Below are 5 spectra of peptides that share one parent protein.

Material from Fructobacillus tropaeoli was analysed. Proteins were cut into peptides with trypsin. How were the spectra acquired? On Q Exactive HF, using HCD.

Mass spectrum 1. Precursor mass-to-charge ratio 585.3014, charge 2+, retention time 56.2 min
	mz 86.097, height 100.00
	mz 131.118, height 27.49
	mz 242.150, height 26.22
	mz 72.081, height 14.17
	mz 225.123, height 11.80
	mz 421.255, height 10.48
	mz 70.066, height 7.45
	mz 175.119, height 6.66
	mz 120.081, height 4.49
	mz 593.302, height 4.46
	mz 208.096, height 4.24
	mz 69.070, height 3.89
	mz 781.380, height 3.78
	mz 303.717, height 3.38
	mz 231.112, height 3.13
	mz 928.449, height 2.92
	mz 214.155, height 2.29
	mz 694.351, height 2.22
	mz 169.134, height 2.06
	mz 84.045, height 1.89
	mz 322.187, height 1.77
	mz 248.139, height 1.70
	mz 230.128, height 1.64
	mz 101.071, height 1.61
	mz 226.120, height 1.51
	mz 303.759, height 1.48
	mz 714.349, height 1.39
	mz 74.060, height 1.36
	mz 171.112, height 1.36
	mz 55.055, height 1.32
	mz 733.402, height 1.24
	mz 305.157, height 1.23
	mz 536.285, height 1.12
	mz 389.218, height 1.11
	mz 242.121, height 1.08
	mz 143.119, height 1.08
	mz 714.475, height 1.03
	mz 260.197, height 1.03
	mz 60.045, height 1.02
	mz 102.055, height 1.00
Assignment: IQFSTGDVFR - 99%
Assigned peaks: 60.045 = immonium S | 72.081 = immonium V | 74.060 = immonium T | 84.045 = immonium Q-NH3 | 86.097 = immonium L/I | 101.071 = immonium Q | 120.081 = immonium F | 175.119 = y1 | 214.155 = a2 | 225.123 = b2-NH3 | 242.150 = b2 | 305.157 = y2-NH3 | 322.187 = y2 | 389.218 = b3 | 421.255 = y3 | 536.285 = y4 | 593.302 = y5 | 694.351 = y6 | 781.380 = y7 | 928.449 = y8

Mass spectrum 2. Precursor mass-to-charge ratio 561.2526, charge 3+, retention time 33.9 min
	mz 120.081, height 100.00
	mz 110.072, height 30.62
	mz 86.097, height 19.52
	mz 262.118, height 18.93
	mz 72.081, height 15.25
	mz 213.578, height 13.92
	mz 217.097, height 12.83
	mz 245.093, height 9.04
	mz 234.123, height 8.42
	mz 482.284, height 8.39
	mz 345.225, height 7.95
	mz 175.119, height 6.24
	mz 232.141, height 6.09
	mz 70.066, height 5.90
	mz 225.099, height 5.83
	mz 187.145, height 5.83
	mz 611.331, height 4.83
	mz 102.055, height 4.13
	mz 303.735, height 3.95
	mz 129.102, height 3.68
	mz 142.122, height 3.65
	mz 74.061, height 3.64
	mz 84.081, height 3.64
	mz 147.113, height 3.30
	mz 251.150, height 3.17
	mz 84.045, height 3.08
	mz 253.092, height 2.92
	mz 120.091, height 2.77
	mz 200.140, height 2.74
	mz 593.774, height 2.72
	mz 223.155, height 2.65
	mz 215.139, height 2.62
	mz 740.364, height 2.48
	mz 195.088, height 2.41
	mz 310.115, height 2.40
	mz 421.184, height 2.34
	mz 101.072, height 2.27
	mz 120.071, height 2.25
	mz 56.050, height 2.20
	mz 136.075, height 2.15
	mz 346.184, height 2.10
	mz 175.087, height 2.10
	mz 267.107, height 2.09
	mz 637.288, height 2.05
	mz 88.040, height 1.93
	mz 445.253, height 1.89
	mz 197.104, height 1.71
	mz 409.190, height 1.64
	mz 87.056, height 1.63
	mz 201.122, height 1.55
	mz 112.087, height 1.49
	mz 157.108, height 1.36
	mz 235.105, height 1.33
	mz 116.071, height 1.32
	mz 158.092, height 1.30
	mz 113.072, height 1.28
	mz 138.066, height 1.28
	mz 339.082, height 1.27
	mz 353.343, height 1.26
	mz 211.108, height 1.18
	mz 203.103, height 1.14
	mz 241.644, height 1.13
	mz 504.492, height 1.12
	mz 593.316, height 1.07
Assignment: FNFSHGDHEEHLGR - 99%
Assigned peaks: 84.045 = immonium E-H2O | 86.097 = immonium L/I | 87.056 = immonium N | 88.040 = immonium D | 102.055 = immonium E | 110.072 = immonium H | 112.087 = immonium R-NH3 | 120.081 = immonium F | 157.108 = y1-H2O | 158.092 = y1-NH3 | 175.119 = y1 | 195.088 = internal HG | 197.104 = internal SH-CO | 223.155 = internal HL-CO | 225.099 = internal SH | 232.141 = y2 | 234.123 = a2 | 241.644 = y4^2+ | 245.093 = b2-NH3 | 251.150 = internal HL | 253.092 = internal DH | 262.118 = b2 | 267.107 = internal HE | 310.115 = internal HGD | 345.225 = y3 | 409.190 = b3 | 482.284 = y4 | 593.316 = y5-H2O | 593.774 = y10^2+ | 611.331 = y5 | 637.288 = y11^2+ | 740.364 = y6

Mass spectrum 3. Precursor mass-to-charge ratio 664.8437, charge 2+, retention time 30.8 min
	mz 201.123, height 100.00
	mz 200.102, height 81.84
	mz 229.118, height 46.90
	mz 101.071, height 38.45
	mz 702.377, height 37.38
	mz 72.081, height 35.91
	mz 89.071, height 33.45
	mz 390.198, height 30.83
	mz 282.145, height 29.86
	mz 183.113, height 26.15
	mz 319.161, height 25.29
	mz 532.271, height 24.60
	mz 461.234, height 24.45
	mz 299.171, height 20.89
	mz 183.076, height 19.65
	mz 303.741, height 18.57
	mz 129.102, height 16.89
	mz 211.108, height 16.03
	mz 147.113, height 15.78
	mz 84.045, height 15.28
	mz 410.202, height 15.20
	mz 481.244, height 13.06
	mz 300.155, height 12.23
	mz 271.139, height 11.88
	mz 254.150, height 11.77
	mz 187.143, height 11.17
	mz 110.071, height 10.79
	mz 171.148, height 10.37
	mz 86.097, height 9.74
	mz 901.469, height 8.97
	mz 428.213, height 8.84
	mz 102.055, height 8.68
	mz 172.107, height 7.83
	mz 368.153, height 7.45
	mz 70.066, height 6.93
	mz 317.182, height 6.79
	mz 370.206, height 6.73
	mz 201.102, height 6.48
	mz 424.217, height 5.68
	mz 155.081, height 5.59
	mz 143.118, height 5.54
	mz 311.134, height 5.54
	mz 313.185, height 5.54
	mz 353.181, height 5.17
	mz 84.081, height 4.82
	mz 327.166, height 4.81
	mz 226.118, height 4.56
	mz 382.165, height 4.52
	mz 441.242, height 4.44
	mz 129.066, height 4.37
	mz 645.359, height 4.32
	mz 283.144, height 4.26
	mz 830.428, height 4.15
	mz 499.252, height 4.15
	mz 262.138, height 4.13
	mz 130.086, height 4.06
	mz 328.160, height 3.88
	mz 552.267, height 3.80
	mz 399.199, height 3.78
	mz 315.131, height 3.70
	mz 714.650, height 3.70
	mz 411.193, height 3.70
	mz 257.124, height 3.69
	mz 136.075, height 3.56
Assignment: EVAQAQGLAAAGDK - 99%
Assigned peaks: 72.081 = immonium V | 84.045 = immonium E-H2O | 84.081 = immonium K-NH3 | 86.097 = immonium L/I | 101.071 = immonium Q | 102.055 = a1 | 129.066 = internal AG | 129.102 = y1-H2O | 130.086 = y1-NH3 | 147.113 = y1 | 172.107 = internal AQ-CO | 200.102 = internal AQ | 201.123 = a2 | 211.108 = b2-H2O | 229.118 = b2 | 257.124 = internal AQG | 262.138 = y2 | 271.139 = internal AQA | 282.145 = b3-H2O | 299.171 = internal VAQ | 300.155 = b3 | 313.185 = internal GLAA | 315.131 = internal AAGD | 319.161 = y3 | 328.160 = internal QAQ | 370.206 = internal VAQA | 390.198 = y4 | 399.199 = internal AQAQ | 410.202 = b4-H2O | 428.213 = b4 | 461.234 = y5 | 481.244 = b5-H2O | 499.252 = b5 | 532.271 = y6 | 645.359 = y7 | 702.377 = y8 | 830.428 = y9 | 901.469 = y10

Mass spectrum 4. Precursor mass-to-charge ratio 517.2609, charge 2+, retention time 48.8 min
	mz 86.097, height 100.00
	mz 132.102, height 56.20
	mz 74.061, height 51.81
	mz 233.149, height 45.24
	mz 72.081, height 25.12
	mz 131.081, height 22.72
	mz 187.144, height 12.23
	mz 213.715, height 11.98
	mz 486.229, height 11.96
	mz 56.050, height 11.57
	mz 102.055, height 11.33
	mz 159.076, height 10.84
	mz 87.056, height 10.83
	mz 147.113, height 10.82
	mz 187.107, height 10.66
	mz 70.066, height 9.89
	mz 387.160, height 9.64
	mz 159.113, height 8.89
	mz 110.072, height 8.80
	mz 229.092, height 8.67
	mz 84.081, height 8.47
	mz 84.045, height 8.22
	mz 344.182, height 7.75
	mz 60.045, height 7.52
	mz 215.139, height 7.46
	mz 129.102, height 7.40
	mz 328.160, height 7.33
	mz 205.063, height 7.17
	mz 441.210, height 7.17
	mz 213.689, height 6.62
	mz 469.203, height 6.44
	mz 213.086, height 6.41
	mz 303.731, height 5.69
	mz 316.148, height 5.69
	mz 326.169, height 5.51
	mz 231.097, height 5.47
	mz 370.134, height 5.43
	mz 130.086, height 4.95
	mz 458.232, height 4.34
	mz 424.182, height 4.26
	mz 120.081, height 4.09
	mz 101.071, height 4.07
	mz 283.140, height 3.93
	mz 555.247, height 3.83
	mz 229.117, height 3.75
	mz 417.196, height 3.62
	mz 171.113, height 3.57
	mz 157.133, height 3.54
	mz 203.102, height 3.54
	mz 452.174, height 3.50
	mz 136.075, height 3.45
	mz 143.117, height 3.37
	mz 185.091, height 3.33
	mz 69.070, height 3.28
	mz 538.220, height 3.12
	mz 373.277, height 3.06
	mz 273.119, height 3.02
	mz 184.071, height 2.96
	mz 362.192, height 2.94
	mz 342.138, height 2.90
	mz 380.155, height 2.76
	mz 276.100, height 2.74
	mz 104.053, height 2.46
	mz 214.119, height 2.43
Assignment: SANNVSVETI - 99%
Assigned peaks: 60.045 = a1 | 72.081 = immonium V | 74.061 = immonium T | 84.045 = immonium E-H2O | 86.097 = immonium L/I | 87.056 = immonium N | 102.055 = immonium E | 131.081 = a2 | 132.102 = y1 | 159.076 = b2 | 159.113 = internal VS-CO | 187.107 = internal VS | 203.102 = internal ET-CO | 213.086 = internal ET-H2O | 214.119 = internal NV | 215.139 = y2-H2O | 229.092 = internal NN | 229.117 = internal VE | 231.097 = internal ET | 233.149 = y2 | 273.119 = b3 | 316.148 = internal SVE | 328.160 = internal NNV | 344.182 = y3-H2O | 362.192 = y3 | 370.134 = b4-NH3 | 387.160 = b4 | 417.196 = internal SVET | 458.232 = a5 | 469.203 = b5-NH3 | 486.229 = b5 | 555.247 = b6-H2O

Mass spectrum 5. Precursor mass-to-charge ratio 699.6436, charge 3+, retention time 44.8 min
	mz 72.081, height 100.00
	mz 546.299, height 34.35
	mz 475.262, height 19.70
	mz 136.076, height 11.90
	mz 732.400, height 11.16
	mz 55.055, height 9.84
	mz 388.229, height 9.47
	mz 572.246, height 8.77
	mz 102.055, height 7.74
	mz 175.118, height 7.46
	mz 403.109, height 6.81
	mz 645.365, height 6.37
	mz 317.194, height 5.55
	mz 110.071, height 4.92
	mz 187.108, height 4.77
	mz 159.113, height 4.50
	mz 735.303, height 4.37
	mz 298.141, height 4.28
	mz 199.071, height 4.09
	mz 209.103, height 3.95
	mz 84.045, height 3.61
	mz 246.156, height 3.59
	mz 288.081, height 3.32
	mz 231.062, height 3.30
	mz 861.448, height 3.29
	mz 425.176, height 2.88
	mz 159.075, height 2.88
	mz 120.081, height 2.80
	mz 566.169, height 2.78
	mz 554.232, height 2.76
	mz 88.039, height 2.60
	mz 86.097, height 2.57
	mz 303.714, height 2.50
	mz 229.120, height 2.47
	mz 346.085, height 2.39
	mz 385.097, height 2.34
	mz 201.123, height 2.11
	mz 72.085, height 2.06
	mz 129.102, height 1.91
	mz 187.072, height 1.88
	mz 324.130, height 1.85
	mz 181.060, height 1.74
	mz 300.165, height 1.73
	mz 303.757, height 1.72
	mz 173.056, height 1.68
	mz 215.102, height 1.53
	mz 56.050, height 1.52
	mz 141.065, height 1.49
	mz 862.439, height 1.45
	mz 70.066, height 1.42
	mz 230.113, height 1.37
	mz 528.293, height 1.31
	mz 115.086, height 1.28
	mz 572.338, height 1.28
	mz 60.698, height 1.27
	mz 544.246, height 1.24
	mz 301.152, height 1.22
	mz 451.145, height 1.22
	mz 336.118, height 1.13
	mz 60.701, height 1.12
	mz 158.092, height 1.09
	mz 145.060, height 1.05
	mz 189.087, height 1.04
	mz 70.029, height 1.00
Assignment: HADTFYGDDDVESVASAAAR - 99%
Assigned peaks: 72.081 = immonium V | 84.045 = immonium E-H2O | 88.039 = immonium D | 102.055 = immonium E | 110.071 = immonium H | 120.081 = immonium F | 136.076 = immonium Y | 141.065 = internal AS-H2O | 145.060 = internal GD-CO | 158.092 = y1-NH3 | 159.075 = internal AS | 159.113 = internal SV-CO | 173.056 = internal GD | 175.118 = y1 | 187.072 = internal AD | 187.108 = internal SV | 201.123 = internal VE-CO | 209.103 = b2 | 215.102 = internal DV | 229.120 = internal VE | 230.113 = internal ASA | 231.062 = internal DD | 246.156 = y2 | 288.081 = internal GDD | 300.165 = y3-NH3 | 301.152 = internal ASAA | 317.194 = y3 | 324.130 = b3 | 336.118 = internal YGD | 346.085 = internal DDD | 388.229 = y4 | 403.109 = internal GDDD | 425.176 = b4 | 451.145 = internal YGDD | 475.262 = y5 | 528.293 = y6-H2O | 546.299 = y6 | 554.232 = b5-H2O | 572.246 = b5 | 645.365 = y7 | 732.400 = y8 | 735.303 = b6 | 861.448 = y9

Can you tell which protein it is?
Pyruvate kinase (FTRO_0020520, A0A3F3GXP2).

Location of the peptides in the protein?
FNFSHGDHEEHLGR (33-46), IQFSTGDVFR (82-91), HADTFYGDDDVESVASAAAR (346-365), EVAQAQGLAAAGDK (436-449), SANNVSVETI (463-472).

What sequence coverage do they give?
A total of 68 of 472 residues (14%).